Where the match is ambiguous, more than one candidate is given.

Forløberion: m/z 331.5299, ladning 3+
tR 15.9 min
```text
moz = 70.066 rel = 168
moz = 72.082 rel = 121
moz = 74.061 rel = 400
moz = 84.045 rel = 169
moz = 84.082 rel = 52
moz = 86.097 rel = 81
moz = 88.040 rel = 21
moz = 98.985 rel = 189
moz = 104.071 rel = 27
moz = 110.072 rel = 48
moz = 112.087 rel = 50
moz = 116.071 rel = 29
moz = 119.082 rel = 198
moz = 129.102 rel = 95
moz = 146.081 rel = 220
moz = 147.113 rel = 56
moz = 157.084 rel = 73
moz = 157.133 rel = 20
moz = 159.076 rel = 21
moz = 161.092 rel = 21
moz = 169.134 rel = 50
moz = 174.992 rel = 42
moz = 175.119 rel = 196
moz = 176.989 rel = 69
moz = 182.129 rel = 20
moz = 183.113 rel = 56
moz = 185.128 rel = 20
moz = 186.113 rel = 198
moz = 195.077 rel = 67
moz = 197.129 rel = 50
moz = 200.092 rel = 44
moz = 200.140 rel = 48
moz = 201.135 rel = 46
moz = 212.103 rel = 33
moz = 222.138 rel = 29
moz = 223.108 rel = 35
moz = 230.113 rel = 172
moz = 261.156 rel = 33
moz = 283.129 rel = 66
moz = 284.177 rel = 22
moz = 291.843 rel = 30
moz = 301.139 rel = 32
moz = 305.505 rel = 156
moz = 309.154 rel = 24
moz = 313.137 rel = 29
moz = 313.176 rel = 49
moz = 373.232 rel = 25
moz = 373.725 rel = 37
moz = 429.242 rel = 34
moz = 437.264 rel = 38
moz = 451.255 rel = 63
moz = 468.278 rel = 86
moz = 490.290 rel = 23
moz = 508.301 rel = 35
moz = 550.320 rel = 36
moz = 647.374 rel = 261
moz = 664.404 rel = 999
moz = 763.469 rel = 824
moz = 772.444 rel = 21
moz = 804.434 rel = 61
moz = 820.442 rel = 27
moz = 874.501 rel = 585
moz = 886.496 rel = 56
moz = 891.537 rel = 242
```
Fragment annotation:
175.119	y1 +R
468.278	y3 +HR
284.177	y4(2+) +V
664.404	y5 +P
222.138	y5(3+)
763.469	y6 +V
891.537	y7 +Q
230.113	b2 +TQ
451.255	y3-17
550.320	y4-17
647.374	y5-17
373.725	y6-17(2+)
874.501	y7-17
212.103	b2-18
74.061	a1
169.134	int VP-28
197.129	int VP
490.290	int PVHR
70.066	immonium P
72.082	immonium V
84.045	immonium Q-17
110.072	immonium H
112.087	immonium R-17
Rank 1: TQVPVHRR (prob. 99%)
Elemental formula: C42H73N17O11
Calculated mass: 991.5675 Da
Mass error: +0.3 ppm
Intensity explained: 65%
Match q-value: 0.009
Protein: Sorting nexin-18 (SNX18, Q96RF0)
Protein positions: 305-312
Organism: Homo sapiens
Precursor neutral mass: 991.568 Da

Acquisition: Species: Homo sapiens. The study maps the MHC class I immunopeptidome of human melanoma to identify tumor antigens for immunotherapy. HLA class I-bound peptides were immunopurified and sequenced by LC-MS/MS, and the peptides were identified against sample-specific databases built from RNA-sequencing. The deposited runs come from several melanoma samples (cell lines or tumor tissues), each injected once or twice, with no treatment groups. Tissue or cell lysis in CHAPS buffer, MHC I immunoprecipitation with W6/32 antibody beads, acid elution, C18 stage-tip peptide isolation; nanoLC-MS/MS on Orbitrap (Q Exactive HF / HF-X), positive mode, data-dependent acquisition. Sample details: extract: MHC class I immunoprecipitated peptides. The samples were not digested with a protease.